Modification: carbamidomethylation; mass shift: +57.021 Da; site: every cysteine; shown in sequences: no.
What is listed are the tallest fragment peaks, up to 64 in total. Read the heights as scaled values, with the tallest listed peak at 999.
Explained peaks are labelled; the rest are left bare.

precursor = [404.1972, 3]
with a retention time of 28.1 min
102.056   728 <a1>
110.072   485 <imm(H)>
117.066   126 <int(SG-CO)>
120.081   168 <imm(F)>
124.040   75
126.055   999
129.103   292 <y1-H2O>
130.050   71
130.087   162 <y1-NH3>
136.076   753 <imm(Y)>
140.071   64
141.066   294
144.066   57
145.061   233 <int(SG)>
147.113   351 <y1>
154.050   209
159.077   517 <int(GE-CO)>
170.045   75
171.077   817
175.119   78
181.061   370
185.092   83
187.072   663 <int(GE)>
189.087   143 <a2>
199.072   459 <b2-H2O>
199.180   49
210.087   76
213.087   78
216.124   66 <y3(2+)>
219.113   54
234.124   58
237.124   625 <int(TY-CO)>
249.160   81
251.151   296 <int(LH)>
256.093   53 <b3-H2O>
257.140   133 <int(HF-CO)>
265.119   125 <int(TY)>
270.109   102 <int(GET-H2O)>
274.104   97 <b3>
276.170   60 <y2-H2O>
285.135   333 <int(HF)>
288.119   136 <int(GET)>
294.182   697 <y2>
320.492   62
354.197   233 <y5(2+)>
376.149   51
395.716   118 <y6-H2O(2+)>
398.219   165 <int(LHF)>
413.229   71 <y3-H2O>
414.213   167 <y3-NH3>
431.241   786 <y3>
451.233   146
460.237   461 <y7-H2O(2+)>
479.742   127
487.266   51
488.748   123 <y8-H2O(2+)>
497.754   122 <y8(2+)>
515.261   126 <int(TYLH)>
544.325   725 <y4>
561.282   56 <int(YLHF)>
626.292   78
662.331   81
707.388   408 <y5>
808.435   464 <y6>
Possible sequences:
#1 ESGETYLHFK (very strong)
Chemical formula: C55H79N13O18
Matched intensity: 74%
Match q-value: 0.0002
From protein: Uncharacterized protein LOC116290172 (LOC116290172, A0A6P8H9A9)
Location: 193-202
Precursor neutral mass: 1209.570 Da

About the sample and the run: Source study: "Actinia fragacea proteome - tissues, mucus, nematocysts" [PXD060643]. Sample from Actinia fragacea. Sample details: extract: SDT buffer protein extract, trypsin digest. Cleaved with trypsin. Run on Q Exactive HF, fragmented with HCD.